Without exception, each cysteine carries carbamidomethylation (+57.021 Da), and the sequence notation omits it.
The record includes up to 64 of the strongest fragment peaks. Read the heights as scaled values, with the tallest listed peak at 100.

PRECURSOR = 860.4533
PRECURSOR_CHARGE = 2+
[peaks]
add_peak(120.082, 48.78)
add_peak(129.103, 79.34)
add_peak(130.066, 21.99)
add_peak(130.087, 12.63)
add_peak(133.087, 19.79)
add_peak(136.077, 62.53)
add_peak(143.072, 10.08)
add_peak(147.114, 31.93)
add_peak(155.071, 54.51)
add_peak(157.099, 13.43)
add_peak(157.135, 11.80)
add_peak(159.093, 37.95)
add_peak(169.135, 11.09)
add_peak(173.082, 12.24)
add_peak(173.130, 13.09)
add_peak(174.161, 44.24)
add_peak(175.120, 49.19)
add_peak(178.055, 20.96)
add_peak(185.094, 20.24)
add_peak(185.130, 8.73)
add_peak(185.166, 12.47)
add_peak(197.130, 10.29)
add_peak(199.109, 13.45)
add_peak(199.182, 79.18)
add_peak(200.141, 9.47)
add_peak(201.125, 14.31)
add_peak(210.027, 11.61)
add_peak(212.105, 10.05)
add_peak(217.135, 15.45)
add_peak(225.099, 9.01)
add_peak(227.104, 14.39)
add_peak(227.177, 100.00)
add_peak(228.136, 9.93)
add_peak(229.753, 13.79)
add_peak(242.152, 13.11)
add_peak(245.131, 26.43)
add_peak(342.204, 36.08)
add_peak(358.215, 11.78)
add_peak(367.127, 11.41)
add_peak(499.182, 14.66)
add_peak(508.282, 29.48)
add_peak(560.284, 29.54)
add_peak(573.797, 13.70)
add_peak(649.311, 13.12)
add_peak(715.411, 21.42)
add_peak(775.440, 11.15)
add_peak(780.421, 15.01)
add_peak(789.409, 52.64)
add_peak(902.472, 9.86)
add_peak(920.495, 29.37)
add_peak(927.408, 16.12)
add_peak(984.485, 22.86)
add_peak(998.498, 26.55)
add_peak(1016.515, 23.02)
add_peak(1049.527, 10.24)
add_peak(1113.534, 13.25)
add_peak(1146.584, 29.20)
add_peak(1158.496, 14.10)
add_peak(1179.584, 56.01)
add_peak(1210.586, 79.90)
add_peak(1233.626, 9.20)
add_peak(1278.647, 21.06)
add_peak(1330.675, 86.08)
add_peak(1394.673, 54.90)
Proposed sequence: LLVPSPEGM(ox)SEIYLR - near certain
Modifications: oxidation on M9
Calculated monoisotopic mass: 1718.8913 Da
Share of listed intensity explained: 39%
Bonds covered: 8 of 14
Protein match: Fermitin family homolog 3 (FERMT3, Q86UX7)
Location: 424-438
Taxon: Homo sapiens
Measured neutral mass: 1718.892 Da
Order not fixed by the main ion series: G8-M9, S10-L14
Marked peaks: 175.120 = y1 | 780.421 = y6 | 984.485 = y8 | 1113.534 = y9 | 1210.586 = y10 | 649.311 = y11^2 | 1394.673 = y12 | 227.177 = b2 | 920.495 = y8-CH4SO | 1049.527 = y9-CH4SO | 1146.584 = y10-CH4SO | 1233.626 = y11-CH4SO | 1330.675 = y12-CH4SO | 775.440 = b8-H2O | 199.182 = a2 | 136.077 = imm Y

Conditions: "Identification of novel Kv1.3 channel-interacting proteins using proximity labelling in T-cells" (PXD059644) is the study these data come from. Sample species: Homo sapiens. Sample conditions: strain: Jurkat clone E6-1; material: cells; medium: RPMI-1640 with 10% FBS. The digesting enzyme was trypsin. Tandem mass spectra were obtained on Q Exactive. Fragments with a clear isotope pattern were recalculated as singly charged ions.